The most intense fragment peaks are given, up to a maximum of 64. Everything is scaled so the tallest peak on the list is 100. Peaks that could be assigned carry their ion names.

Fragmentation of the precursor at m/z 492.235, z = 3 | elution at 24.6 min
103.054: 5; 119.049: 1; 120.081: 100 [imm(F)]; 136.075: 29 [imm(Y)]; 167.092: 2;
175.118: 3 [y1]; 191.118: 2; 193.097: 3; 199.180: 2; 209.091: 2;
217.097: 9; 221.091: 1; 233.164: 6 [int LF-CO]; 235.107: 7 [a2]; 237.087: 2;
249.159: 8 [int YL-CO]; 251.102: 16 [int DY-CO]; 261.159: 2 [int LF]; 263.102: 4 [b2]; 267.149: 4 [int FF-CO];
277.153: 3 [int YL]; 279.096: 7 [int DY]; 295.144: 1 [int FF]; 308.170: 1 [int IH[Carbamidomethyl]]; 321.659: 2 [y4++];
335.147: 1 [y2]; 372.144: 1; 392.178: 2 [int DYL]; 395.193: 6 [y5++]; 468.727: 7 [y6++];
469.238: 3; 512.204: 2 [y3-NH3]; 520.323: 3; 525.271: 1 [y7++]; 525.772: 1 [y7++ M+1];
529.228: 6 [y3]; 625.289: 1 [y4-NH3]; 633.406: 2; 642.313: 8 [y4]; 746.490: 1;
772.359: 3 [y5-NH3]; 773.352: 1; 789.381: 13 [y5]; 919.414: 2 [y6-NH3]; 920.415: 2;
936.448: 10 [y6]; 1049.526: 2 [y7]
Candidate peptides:
  FDYLFFIH[Carbamidomethyl]C[Carbamidomethyl]R (confidence 90%)
Mods: carbamidomethylation on H8 and carbamidomethylation on C9
Monoisotopic mass: 1473.6863 Da
Matched intensity: 86%
Bond coverage: 8 of 9
Source protein: NACHT, LRR and PYD domains-containing protein 3 (Nlrp3, Q8R4B8)
Protein positions: 249-258
Taxon: Mus musculus
Order taken from the database: F1-D2

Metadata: Sample organism: Mus musculus. The protein sample was treated with trypsin for digestion. The instrument was Q Exactive HF, and the fragmentation method was HCD.